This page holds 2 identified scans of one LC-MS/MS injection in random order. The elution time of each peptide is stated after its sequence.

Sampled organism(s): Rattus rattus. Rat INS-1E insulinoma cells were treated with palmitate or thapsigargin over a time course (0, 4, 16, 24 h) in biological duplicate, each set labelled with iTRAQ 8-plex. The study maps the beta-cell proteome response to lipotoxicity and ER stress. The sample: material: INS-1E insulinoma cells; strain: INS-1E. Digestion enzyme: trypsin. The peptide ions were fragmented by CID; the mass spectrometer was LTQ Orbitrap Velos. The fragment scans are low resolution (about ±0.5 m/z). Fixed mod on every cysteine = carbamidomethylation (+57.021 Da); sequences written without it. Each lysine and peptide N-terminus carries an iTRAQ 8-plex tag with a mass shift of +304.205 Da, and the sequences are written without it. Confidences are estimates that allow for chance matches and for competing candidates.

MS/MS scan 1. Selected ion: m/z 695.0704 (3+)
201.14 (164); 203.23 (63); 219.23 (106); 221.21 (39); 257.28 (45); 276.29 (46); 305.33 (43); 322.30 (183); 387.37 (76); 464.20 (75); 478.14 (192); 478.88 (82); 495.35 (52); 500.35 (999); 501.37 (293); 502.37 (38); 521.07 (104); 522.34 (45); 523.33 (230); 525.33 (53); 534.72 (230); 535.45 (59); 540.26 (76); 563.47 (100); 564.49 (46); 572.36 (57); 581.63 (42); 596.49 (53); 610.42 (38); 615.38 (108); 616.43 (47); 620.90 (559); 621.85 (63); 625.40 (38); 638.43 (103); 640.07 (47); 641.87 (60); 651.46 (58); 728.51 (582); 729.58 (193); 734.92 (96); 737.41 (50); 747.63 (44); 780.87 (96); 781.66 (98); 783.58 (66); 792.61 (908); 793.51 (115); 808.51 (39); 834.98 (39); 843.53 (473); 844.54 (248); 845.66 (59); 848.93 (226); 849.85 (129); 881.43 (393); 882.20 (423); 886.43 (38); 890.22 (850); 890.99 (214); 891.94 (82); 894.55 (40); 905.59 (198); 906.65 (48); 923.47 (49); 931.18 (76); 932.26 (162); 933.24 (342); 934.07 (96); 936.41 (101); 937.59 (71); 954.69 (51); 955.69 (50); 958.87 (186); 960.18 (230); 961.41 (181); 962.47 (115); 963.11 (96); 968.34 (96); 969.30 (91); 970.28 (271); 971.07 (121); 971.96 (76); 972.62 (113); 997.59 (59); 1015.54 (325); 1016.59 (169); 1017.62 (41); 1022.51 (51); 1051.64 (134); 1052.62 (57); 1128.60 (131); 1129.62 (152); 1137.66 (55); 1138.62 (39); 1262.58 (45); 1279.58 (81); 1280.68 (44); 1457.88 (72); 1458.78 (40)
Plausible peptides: {"W[Dioxidation]KLGDDIDLIVR": "fairly confident"}
Labelled peaks: 500.35 y4; 792.61 b8^2; 728.51 y6; 620.90 b5^2; 843.53 y7; 1015.54 y9; 501.37 y4 isotope; 844.54 y7 isotope; 523.33 b1; 848.93 b9^2; 905.59 b10^2; 729.58 y6 isotope; 1016.59 y9 isotope; 1051.64 b3-NH3; 1128.60 y10; 615.38 y5; 521.07 y11^3; 563.47 b4^2; 780.87 y11^2; 734.92 b7^2; 387.37 y3; 997.59 y9-H2O; 1052.62 b3-NH3 isotope; 495.35 a1; 616.43 y5 isotope; 257.28 y2-NH3
Recorded at 54.4 min

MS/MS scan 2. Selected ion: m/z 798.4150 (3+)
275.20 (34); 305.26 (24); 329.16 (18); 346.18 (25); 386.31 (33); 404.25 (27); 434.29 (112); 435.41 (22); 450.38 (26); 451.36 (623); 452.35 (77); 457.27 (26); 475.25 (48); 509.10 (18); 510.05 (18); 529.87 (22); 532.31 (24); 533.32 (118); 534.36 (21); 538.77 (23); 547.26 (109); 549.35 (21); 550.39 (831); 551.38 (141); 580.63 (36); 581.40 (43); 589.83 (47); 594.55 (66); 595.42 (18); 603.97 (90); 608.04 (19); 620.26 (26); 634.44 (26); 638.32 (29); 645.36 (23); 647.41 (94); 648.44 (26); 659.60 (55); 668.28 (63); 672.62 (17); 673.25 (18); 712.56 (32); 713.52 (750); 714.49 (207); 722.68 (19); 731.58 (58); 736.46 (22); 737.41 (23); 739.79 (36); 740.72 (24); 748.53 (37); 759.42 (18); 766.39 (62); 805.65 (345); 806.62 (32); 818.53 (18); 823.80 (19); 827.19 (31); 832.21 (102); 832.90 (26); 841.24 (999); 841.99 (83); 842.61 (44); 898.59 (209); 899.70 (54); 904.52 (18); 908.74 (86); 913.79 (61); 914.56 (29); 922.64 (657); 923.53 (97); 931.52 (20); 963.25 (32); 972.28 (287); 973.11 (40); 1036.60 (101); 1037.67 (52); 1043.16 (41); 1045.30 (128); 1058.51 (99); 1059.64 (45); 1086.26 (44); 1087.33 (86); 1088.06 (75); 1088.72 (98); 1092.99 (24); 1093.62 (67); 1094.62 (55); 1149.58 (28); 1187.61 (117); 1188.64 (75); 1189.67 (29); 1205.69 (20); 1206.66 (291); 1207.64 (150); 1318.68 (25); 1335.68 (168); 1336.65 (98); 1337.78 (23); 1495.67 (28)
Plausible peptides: {"EVNFQNGIECGGAYVK": "confident"}
Labelled peaks: 841.24 b13^2; 550.39 y2; 713.52 y3; 922.64 b14^2; 451.36 y1; 805.65 b12^2; 1206.66 b8; 972.28 b15^2; 898.59 y6; 714.49 y3 isotope; 1335.68 b9; 1207.64 b8 isotope; 551.38 y2 isotope; 533.32 b2; 1187.61 y8; 434.29 b1; 547.26 b7^2; 832.21 b13-H2O^2; 1036.60 b6; 1058.51 y7; 1336.65 b9 isotope; 647.41 b3; 603.97 b8^2; 452.35 y1 isotope; 1093.62 b7; 1094.62 b7 isotope; 899.70 y6 isotope; 1037.67 b6 isotope; 1059.64 y7 isotope; 748.53 b10^2; 1495.67 b10; 648.44 b3 isotope; 1318.68 b9-NH3; 435.41 b1 isotope; 736.46 y11^2; 529.87 y7^2; 534.36 b2 isotope
Recorded at 45.8 min